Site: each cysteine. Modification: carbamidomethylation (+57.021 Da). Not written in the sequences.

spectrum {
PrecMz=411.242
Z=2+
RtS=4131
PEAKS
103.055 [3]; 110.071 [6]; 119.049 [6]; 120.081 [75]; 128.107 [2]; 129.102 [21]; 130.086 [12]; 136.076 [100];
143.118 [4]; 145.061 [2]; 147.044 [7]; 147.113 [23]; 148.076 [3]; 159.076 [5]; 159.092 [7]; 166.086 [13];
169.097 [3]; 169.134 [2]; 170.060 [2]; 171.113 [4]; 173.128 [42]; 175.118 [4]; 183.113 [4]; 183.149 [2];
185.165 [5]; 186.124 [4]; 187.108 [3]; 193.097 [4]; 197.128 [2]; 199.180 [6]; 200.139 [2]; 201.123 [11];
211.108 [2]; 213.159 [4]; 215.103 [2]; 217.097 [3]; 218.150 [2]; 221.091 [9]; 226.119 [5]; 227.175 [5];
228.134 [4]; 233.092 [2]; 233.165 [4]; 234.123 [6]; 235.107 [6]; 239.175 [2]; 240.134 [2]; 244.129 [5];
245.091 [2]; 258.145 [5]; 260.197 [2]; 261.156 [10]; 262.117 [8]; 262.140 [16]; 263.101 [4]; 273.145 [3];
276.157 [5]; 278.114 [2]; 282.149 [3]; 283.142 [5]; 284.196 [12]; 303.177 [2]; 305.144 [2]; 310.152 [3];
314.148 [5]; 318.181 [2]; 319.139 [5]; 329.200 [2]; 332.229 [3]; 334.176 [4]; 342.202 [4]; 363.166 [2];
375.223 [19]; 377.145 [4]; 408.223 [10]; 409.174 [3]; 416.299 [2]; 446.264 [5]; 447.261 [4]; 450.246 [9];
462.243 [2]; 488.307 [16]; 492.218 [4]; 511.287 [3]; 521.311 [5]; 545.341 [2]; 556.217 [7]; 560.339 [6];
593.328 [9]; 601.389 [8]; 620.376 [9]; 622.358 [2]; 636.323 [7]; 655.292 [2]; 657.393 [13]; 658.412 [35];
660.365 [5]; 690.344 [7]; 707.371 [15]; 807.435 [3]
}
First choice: YGIILDK, 0.70; alternatively YGILLDK, 0.25
Precursor neutral mass: 820.469 Da
Annotated peaks under the best match:
- Y immonium, 136.08
- y6+, 658.41
- y1+, 147.11
- y1-H2O+, 129.10
- y3+, 375.22
- y2+, 262.14
- y4+, 488.31
- internal-GII, 284.20
- y1-NH3+, 130.09
- b2+, 221.09
- y5+, 601.39
- b5+, 560.34
- y2-H2O+, 244.13
- b3+, 334.18
- a2+, 193.10
- b4+, 447.26
- internal-ILD, 342.20

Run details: Digestion of the proteins employed trypsin. Fragmentation = HCD.